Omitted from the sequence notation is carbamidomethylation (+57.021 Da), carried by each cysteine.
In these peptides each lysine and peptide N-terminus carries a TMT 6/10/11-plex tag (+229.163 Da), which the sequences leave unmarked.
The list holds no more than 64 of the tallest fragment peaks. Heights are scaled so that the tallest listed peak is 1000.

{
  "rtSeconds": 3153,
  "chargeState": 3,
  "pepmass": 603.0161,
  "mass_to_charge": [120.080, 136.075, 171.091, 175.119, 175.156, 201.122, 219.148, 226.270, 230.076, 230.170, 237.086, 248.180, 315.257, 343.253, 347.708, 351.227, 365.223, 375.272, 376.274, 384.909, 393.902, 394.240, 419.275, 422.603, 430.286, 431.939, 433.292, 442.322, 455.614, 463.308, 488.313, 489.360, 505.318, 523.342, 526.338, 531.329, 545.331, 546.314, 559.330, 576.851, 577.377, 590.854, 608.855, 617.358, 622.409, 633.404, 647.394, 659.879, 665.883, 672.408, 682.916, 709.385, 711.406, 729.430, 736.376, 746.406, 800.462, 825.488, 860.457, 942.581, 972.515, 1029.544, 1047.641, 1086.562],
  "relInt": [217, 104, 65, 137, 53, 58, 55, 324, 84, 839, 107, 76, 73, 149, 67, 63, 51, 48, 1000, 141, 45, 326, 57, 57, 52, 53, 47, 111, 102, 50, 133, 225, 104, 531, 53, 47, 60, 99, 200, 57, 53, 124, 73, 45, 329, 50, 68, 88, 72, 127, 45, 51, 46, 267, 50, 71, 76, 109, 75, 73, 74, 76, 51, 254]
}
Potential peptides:
  ISELGAGN(deam)GGVVFK: almost certain, 98%
Elemental formula: C76[13C]8H137N17[15N]2O24
Calculated monoisotopic mass: 1806.0293 Da
Precursor mass error: -1.6 ppm
Explained intensity: 52%
Backbone bonds with an ion: 12 of 13
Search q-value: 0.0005
Organism: Homo sapiens
Measured neutral mass: 1806.026 Da
Fragment assignments:
F immonium	120.080
internal GN(deam)G	230.076
whole tag	230.170
a1	315.257
b1	343.253
y1	376.274
b2	430.286
y2	523.342
a3	531.329
b3	559.330
y3	622.409
b4	672.408
b5	729.430
b6	800.462
b8	972.515
b9	1029.544
b10	1086.562

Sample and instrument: Material from Homo sapiens was analysed. Sample conditions: strain: SaOS-2; material: osteosarcoma cells; tmt mix: MST4 overexpression and empty vector control, three replicates each. The peptides result from digestion with trypsin. Fragmentation by HCD; spectra measured on Orbitrap Fusion.